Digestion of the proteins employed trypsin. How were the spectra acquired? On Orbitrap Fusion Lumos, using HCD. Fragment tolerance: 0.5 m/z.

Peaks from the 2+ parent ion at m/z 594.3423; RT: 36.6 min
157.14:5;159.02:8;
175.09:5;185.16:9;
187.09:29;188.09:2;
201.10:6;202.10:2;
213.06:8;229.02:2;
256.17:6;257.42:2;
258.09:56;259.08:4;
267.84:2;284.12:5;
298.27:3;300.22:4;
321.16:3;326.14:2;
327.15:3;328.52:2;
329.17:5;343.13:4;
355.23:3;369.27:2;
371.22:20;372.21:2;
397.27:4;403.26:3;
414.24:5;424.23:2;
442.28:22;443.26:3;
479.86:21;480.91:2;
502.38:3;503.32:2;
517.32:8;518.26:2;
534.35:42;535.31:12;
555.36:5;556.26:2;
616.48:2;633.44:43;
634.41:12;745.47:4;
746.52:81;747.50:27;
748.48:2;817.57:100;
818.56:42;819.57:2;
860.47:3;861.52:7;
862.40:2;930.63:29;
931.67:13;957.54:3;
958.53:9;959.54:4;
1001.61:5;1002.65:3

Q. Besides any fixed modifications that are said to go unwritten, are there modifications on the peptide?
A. No reportable modification.

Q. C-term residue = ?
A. R = arginine.

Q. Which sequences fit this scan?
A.
  DAALAIVPVYR, probability 99%

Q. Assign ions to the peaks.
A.
y(1)-18 157.14
a(2) 159.02
y(1) 175.09
b(2) 187.09
b(3) 258.09
y(2)-17 321.16
b(4) 371.22
b(4) isotope 372.21
a(5) 414.24
b(5)-18 424.23
b(5) 442.28
b(5) isotope 443.26
y(4)-17 517.32
y(4)-17 isotope 518.26
y(4) 534.35
y(4) isotope 535.31
b(6) 555.36
b(6) isotope 556.26
y(5) 633.44
y(5) isotope 634.41
y(6) 746.52
y(6) isotope 747.50
y(7) 817.57
y(7) isotope 818.56
y(8) 930.63
y(8) isotope 931.67
y(9) 1001.61
y(9) isotope 1002.65

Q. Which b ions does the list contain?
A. b2, b3, b4, b5 and b6.